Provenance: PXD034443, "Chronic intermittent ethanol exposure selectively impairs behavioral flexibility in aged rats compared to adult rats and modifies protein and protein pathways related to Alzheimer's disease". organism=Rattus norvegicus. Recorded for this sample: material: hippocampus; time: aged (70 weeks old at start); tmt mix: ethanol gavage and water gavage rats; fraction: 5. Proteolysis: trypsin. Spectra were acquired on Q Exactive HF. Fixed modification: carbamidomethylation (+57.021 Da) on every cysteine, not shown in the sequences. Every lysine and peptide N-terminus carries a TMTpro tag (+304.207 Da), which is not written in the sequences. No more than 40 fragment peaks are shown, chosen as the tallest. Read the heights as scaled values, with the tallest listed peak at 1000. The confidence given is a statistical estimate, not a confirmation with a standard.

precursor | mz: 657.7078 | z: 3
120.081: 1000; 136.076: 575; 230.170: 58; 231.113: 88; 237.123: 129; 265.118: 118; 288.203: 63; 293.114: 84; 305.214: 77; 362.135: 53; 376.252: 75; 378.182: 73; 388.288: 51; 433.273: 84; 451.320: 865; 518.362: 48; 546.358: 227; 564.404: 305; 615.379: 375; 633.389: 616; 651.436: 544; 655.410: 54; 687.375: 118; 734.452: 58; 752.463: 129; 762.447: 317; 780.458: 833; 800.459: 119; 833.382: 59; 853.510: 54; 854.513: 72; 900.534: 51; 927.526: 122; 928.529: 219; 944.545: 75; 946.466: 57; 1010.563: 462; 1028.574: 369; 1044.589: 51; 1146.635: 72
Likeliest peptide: AGLSFFTYESLK, 0.99
Modifications: only the fixed ones | Mass error: +0.3 ppm | Explained intensity: 84% | Bonds covered: 10 of 11 | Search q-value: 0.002 | From protein: Mitochondrial coenzyme A transporter SLC25A42 (Slc25a42, P0C546) | Position in protein: 201-212 | Protein's organism: Rattus norvegicus | Measured neutral mass: 1970.102 Da | Peptide ends: one end was not made by the enzyme
Assignments:
451.320: y1
564.404: y2
651.436: y3
1044.589: y6
376.252: b1
433.273: b2
546.358: b3
633.389: b4
780.458: b5
927.526: b6
1028.574: b7
615.379: b4-H2O
762.447: b5-H2O
1010.563: b7-H2O
518.362: a3
752.463: a5
237.123: internal-TY-CO
265.118: internal-TY
293.114: internal-YE
120.081: immonium F
136.076: immonium Y
305.214: cleaved tag